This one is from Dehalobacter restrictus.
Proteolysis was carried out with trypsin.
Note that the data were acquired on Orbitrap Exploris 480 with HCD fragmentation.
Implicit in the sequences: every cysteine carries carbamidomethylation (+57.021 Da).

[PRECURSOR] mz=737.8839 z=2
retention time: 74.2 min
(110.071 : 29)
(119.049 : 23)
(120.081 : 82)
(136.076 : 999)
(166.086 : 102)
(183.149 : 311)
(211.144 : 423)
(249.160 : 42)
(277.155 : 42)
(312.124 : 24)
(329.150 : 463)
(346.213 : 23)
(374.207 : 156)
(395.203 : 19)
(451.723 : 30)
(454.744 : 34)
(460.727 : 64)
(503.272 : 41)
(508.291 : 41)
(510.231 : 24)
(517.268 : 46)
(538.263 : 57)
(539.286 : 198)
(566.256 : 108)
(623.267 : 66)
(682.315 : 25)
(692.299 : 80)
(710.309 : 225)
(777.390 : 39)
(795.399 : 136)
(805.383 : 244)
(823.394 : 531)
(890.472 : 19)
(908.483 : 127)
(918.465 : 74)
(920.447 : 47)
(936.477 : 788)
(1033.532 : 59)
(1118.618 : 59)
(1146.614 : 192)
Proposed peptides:
* AELDHGSLIPLYF, probability 99%
Mods: none
Chemical formula: C70H103N15O20
Share of listed intensity explained: 92%
Backbone bonds with an ion: 7 of 12
Precursor neutral mass: 1473.753 Da
Annotated peaks: y1 (166.09), y2 (329.15), y4 (539.29), b5 (566.26), b7 (710.31), b8 (823.39), b9 (936.48), b10 (1033.53), b10++ (517.27), b11 (1146.61), b7-H2O (692.30), b8-H2O (805.38), b9-H2O (918.47), a5 (538.26), a7 (682.32), a8 (795.40), a9 (908.48), a11 (1118.62), internal IP-CO (183.15), internal IP (211.14), internal LY-CO (249.16), internal LY (277.16), internal PLY (374.21), internal HGSL (395.20), immonium H (110.07), immonium F (120.08), immonium Y (136.08)